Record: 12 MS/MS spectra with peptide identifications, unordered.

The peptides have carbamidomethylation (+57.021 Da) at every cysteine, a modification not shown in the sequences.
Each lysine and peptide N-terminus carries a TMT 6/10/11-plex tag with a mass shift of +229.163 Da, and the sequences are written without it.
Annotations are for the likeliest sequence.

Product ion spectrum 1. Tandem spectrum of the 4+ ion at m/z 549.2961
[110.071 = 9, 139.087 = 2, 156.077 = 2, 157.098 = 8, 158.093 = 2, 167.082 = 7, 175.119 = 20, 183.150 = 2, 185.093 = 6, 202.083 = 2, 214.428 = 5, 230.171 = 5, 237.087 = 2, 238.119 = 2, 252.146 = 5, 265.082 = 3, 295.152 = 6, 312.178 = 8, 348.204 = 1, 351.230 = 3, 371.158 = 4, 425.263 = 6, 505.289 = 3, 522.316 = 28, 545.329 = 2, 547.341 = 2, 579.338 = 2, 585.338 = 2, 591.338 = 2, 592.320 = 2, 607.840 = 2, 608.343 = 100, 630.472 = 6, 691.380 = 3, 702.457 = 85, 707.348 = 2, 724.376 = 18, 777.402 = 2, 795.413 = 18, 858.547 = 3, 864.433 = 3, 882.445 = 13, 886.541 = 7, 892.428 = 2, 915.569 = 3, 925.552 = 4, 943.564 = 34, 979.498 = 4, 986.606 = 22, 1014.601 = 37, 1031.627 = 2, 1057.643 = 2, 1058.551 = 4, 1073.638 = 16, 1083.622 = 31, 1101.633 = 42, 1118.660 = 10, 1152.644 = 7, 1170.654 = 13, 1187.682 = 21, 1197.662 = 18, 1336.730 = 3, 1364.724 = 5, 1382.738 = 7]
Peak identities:
175.119 → y1
312.178 → y2
425.263 → y3
522.316 → y4
724.376 → y6
795.413 → y7
882.445 → y8
979.498 → y9
702.457 → b2
886.541 → b4
943.564 → b5
1014.601 → b6
1101.633 → b7
608.343 → b8++
158.093 → y1-NH3
295.152 → y2-NH3
505.289 → y4-NH3
591.338 → y5-H2O
592.320 → y5-NH3
707.348 → y6-NH3
777.402 → y7-H2O
864.433 → y8-H2O
925.552 → b5-H2O
1083.622 → b7-H2O
1197.662 → b8-H2O
1382.738 → b10-NH3
691.380 → b10-H2O++
858.547 → a4
915.569 → a5
986.606 → a6
1073.638 → a7
157.098 → internal PS-CO
167.082 → internal PS-H2O
185.093 → internal PS
202.083 → internal SN
348.204 → internal PLH
371.158 → internal PSAD
110.071 → imm(H)
230.171 → tag ion
Possible identities:
1. KDPSGASNPSADSPLHR	99%
Explained intensity: 85%
Taxon: Homo sapiens

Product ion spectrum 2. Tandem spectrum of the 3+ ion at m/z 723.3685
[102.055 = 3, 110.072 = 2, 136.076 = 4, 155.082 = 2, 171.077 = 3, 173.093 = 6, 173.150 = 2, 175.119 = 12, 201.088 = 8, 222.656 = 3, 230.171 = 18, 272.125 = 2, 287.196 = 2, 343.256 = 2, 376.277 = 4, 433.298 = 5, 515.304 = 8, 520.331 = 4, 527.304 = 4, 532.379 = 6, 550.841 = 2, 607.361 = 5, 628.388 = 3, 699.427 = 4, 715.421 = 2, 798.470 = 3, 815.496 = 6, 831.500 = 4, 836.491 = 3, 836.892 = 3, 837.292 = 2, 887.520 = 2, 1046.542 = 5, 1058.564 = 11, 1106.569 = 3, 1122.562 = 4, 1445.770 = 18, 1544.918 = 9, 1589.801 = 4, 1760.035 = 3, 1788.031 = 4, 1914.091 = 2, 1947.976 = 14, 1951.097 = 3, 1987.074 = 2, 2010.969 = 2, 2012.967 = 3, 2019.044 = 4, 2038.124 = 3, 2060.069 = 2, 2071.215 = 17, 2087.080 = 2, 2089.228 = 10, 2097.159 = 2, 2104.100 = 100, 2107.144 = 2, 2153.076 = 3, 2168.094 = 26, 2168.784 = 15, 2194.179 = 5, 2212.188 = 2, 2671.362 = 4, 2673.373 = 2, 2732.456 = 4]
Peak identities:
175.119 → y1
532.379 → y2
815.496 → y5
1122.562 → y7
287.196 → b1
515.304 → b3
628.388 → b4
699.427 → b5
1046.542 → b8
798.470 → y5-NH3
1058.564 → y7-CH4SO
1589.801 → y12-CH4SO
2168.094 → parent
102.055 → imm(E)
230.171 → tag ion
Possible identities:
1. GLDIAMTDM[Oxidation]CPGEKR	85%
Explained intensity: 27%
Taxon: Homo sapiens

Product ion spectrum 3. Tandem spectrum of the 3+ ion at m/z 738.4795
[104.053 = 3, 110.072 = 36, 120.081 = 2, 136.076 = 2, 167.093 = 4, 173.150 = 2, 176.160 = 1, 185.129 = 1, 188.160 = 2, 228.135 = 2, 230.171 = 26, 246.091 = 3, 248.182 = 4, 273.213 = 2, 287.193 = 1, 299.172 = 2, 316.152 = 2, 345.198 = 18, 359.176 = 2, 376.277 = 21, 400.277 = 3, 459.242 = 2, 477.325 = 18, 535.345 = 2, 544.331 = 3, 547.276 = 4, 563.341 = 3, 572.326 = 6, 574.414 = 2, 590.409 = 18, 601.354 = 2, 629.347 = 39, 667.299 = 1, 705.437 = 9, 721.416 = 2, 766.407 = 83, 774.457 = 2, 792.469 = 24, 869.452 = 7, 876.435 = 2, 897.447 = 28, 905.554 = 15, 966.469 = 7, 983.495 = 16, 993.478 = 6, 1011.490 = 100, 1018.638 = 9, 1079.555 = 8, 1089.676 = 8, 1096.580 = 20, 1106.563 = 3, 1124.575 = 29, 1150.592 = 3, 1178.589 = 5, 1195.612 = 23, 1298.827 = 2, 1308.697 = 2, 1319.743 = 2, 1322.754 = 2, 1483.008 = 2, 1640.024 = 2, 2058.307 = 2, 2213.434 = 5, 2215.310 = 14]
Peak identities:
376.277 → y1
574.414 → y3
1483.008 → y9
287.193 → b1
400.277 → b2
563.341 → b3
1298.827 → b8
1640.024 → b11
535.345 → a3
2213.434 → parent
136.076 → imm(Y)
230.171 → tag ion
Possible identities:
1. GLYPAPLKIIDVVK	90%
Explained intensity: 10%
Taxon: Homo sapiens

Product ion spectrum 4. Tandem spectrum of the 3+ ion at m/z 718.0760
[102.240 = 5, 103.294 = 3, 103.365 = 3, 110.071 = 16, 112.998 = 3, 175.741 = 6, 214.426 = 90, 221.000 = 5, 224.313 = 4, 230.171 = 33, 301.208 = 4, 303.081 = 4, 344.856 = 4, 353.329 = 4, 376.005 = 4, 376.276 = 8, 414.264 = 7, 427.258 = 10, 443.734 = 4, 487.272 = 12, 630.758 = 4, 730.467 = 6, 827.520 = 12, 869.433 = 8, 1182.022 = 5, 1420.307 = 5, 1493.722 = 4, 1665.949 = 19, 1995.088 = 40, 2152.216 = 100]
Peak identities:
376.276 → y1
730.467 → y5
827.520 → y6
414.264 → y6++
1665.949 → y15
301.208 → b1
487.272 → b3
443.734 → b7++
869.433 → b7-NH3
2152.216 → parent
230.171 → tag ion
Possible identities:
1. AADGGERPLAASPPGTVK	90%
Explained intensity: 49%
Taxon: Homo sapiens

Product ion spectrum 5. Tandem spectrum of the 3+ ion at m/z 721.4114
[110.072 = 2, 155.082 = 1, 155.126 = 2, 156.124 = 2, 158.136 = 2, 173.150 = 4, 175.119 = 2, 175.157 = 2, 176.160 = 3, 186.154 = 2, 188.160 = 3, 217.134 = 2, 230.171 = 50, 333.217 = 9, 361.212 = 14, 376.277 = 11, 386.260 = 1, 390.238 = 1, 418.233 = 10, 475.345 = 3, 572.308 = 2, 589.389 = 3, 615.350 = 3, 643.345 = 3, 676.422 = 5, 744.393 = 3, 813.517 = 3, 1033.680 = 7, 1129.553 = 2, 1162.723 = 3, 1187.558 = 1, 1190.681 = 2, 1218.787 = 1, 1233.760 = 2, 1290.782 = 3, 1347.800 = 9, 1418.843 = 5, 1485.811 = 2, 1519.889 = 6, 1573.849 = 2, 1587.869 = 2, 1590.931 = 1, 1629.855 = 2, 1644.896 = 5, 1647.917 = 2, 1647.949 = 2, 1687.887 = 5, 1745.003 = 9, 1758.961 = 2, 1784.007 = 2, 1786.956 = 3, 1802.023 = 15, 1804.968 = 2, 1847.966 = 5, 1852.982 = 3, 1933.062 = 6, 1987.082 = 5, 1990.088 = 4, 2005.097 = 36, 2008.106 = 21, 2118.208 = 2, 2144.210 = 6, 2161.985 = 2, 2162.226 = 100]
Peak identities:
376.277 → y1
475.345 → y2
589.389 → y3
676.422 → y4
1033.680 → y5
1162.723 → y6
1233.760 → y7
1290.782 → y8
1347.800 → y9
1418.843 → y10
1519.889 → y11
1590.931 → y12
1647.949 → y13
1745.003 → y14
1802.023 → y15
361.212 → b1
418.233 → b2
572.308 → b4
643.345 → b5
744.393 → b6
1129.553 → b11
1573.849 → b13
1687.887 → b14
1786.956 → b15
1784.007 → y15-H2O
333.217 → a1
390.238 → a2
615.350 → a5
1758.961 → a15
2162.226 → parent
230.171 → tag ion
Possible identities:
1. MGPGATAGGAEKSNVK	99%
Explained intensity: 68%
Taxon: Homo sapiens

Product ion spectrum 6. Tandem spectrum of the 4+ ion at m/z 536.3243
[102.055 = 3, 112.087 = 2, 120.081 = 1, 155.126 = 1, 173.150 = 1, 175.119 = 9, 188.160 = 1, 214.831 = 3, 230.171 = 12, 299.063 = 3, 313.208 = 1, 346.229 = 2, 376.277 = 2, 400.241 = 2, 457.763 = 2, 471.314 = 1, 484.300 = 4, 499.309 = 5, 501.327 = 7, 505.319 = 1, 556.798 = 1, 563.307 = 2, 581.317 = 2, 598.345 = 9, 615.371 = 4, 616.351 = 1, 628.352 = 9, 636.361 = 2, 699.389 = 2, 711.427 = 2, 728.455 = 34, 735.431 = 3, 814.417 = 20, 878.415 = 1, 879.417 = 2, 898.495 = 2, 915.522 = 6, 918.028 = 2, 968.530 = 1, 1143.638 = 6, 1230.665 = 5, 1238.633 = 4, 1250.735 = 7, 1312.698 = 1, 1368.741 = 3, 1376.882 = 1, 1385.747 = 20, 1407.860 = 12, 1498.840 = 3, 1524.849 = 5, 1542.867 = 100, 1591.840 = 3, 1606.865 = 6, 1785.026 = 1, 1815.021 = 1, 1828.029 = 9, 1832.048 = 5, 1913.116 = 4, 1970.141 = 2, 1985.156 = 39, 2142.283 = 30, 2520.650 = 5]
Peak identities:
376.277 → y1
505.319 → y2
636.361 → y3
735.431 → y4
1407.860 → b6
2142.283 → parent
102.055 → imm(E)
230.171 → tag ion
Possible identities:
1. YKANKDVMEK	90%
Explained intensity: 15%
Taxon: Homo sapiens

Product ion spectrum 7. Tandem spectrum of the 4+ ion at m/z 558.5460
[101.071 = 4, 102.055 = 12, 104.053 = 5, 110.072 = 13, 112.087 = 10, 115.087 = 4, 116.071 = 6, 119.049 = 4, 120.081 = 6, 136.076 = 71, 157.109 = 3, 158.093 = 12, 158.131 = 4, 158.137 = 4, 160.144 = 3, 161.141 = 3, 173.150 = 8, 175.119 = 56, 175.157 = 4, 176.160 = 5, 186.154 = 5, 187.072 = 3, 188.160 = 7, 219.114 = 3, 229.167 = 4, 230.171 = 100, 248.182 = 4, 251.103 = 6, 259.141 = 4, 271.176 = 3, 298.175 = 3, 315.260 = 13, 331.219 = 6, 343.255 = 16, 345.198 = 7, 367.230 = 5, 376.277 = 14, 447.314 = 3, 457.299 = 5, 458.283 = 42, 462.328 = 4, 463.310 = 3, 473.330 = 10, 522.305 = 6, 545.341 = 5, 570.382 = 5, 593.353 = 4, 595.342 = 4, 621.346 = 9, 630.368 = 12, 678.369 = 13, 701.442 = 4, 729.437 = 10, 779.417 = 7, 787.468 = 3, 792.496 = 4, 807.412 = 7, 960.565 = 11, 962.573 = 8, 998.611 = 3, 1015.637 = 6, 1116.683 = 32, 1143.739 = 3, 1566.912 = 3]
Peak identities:
175.119 → y1
331.219 → y2
1015.637 → y6
343.255 → b1
458.283 → b2
621.346 → b3
678.369 → b4
807.412 → b5
157.109 → y1-H2O
158.093 → y1-NH3
998.611 → y6-NH3
315.260 → a1
593.353 → a3
779.417 → a5
102.055 → imm(E)
104.053 → imm(M)
112.087 → imm(R-NH3)
136.076 → imm(Y)
230.171 → tag ion
Possible identities:
1. IDYGEYMDKNNVRR	99%
Explained intensity: 59%
Taxon: Homo sapiens

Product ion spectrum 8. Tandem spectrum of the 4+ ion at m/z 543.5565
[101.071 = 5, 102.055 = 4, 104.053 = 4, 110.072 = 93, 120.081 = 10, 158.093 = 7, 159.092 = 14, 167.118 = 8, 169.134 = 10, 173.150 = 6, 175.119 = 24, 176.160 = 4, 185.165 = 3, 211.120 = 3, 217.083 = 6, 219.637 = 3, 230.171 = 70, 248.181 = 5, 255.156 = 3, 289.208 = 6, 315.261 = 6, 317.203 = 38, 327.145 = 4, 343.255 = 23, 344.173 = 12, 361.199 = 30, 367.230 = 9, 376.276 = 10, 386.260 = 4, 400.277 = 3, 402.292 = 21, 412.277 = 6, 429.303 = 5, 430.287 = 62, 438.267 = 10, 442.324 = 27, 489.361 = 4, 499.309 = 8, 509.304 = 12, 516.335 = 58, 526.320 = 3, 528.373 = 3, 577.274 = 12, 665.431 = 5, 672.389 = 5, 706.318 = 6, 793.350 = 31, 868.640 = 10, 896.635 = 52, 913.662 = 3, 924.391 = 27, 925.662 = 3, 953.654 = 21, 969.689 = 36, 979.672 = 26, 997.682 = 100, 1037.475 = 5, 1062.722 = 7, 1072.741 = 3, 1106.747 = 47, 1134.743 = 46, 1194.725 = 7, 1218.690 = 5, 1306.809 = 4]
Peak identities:
175.119 → y1
361.199 → y2
577.274 → y4
706.318 → y5
793.350 → y6
924.391 → y7
1037.475 → y8
343.255 → b1
442.324 → b2
896.635 → b4
997.682 → b5
1134.743 → b6
158.093 → y1-NH3
344.173 → y2-NH3
979.672 → b5-H2O
315.261 → a1
868.640 → a4
969.689 → a5
1106.747 → a6
217.083 → internal SE
102.055 → imm(E)
104.053 → imm(M)
110.072 → imm(H)
159.092 → imm(W)
230.171 → tag ion
Possible identities:
1. LVPKTHLMSESEWR	99%
Explained intensity: 65%
Taxon: Homo sapiens

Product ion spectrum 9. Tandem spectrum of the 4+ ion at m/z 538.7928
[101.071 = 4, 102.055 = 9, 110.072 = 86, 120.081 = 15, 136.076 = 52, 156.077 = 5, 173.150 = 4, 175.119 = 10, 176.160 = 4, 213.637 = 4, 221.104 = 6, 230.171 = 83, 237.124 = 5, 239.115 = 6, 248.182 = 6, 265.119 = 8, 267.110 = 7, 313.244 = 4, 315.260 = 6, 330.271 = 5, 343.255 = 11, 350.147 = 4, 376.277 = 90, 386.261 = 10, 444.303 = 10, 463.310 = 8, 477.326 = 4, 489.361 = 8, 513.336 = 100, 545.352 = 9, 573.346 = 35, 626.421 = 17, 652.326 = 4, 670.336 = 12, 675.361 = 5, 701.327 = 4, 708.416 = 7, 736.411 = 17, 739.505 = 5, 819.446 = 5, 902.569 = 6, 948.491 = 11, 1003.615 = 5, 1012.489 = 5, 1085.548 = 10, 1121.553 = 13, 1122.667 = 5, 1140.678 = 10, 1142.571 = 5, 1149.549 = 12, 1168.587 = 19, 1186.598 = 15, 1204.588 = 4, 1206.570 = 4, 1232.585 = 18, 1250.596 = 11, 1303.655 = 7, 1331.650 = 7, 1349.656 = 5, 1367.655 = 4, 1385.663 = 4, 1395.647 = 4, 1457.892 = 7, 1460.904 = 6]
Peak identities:
376.277 → y1
513.336 → y2
626.421 → y3
739.505 → y4
902.569 → y5
1003.615 → y6
1140.678 → y7
343.255 → b1
444.303 → b2
573.346 → b3
736.411 → b4
1012.489 → b6
1149.549 → b7
1250.596 → b8
1122.667 → y7-H2O
819.446 → b5-CH4SO
948.491 → b6-CH4SO
1085.548 → b7-CH4SO
1186.598 → b8-CH4SO
1232.585 → b8-H2O
1349.656 → b9-CH4SO
1395.647 → b9-H2O
315.260 → a1
545.352 → a3
708.416 → a4
1121.553 → a7
221.104 → internal HT-H2O
237.124 → internal TY-CO
239.115 → internal HT
265.119 → internal TY
267.110 → internal EH
102.055 → imm(E)
110.072 → imm(H)
136.076 → imm(Y)
230.171 → tag ion
Possible identities:
1. LTEYM[Oxidation]EHTYLIHK	99%
Explained intensity: 79%
Taxon: Homo sapiens

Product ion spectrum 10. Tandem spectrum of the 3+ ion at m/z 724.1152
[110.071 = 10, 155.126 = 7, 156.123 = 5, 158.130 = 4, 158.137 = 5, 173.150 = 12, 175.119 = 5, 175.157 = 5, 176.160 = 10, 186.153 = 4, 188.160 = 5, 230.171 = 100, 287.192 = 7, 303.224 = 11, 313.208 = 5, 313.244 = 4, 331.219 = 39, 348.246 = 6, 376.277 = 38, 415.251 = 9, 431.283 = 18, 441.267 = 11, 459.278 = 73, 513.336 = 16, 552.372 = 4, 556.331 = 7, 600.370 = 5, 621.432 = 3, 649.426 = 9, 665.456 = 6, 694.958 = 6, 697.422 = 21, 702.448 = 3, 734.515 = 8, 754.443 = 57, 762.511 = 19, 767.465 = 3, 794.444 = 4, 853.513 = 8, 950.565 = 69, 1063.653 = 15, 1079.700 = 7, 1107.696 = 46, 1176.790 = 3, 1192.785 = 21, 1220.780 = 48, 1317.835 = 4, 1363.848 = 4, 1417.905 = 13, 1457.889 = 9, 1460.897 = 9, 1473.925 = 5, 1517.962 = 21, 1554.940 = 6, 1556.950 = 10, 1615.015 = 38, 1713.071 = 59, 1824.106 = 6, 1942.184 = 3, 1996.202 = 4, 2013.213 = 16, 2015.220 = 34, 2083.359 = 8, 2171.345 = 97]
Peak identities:
376.277 → y1
513.336 → y2
600.370 → y3
697.422 → y4
754.443 → y5
853.513 → y6
950.565 → y7
1063.653 → y8
1517.962 → y10
1615.015 → y11
331.219 → b1
459.278 → b2
556.331 → b3
1107.696 → b6
1220.780 → b7
1317.835 → b8
1473.925 → b10
702.448 → y9-NH3++
441.267 → b2-H2O
303.224 → a1
431.283 → a2
1079.700 → a6
1192.785 → a7
552.372 → internal PPK
649.426 → internal PPPK
665.456 → internal PPKL
762.511 → internal PPPKL
110.071 → imm(H)
230.171 → tag ion
Possible identities:
1. TQPPPKLPVGPSHK	99%
Explained intensity: 65%
Taxon: Homo sapiens

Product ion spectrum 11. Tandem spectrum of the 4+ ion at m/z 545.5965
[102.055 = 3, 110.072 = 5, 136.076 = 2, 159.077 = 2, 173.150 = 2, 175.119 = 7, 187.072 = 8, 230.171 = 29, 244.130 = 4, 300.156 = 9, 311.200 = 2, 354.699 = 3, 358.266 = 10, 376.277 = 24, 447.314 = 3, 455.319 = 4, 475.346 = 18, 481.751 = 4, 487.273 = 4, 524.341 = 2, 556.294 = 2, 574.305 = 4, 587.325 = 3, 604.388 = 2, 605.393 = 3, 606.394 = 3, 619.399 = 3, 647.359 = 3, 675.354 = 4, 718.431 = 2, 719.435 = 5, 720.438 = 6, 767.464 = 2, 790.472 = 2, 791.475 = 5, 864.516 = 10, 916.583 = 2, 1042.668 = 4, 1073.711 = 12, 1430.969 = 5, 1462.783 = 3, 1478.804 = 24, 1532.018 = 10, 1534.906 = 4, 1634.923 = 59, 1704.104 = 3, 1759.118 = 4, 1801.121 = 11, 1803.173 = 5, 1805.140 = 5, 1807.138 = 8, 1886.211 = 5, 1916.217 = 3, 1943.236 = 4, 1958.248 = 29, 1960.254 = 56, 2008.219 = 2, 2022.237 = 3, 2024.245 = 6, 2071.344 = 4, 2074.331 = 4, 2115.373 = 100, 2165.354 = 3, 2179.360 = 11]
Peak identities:
376.277 → y1
447.314 → y2
619.399 → y4
1073.711 → y6
1430.969 → y7
1532.018 → y8
1704.104 → y10
1803.173 → y11
358.266 → y1-H2O
1042.668 → b6-CH4SO
2179.360 → parent
230.171 → tag ion
Possible identities:
1. M[Oxidation]VATTKPKATAK	90%
Explained intensity: 20%
Taxon: Homo sapiens

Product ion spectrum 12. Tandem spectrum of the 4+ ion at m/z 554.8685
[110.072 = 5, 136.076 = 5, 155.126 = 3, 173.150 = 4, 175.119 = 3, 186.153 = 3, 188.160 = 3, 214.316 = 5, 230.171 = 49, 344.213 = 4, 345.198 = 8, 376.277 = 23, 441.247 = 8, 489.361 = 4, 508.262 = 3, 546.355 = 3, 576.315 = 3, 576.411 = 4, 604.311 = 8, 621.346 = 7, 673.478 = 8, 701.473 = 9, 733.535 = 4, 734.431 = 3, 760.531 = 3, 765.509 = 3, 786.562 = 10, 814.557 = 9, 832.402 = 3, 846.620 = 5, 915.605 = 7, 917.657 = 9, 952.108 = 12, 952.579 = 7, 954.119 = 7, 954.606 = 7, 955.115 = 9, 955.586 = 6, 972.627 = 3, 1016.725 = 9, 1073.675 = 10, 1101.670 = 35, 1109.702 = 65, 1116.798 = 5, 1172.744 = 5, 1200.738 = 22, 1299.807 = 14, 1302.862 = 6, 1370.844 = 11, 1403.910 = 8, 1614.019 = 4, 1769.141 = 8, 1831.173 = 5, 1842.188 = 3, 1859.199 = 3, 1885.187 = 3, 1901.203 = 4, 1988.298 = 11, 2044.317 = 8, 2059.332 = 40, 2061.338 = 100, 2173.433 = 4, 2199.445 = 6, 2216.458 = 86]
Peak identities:
376.277 → y1
733.535 → y2
846.620 → y3
917.657 → y4
1016.725 → y5
344.213 → b1
701.473 → b2
814.557 → b3
915.605 → b4
972.627 → b5
1101.670 → b6
1200.738 → b7
1299.807 → b8
1370.844 → b9
673.478 → a2
786.562 → a3
1073.675 → a6
1172.744 → a7
2216.458 → parent
230.171 → tag ion
Possible identities:
1. NKLTGEVVALKK	99%
Explained intensity: 44%
Taxon: Homo sapiens

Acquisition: Derived from Homo sapiens. Digestion of the proteins employed trypsin. The instrument used was Q Exactive HF-X. Charge deconvolution was applied to those fragments whose charge was readable.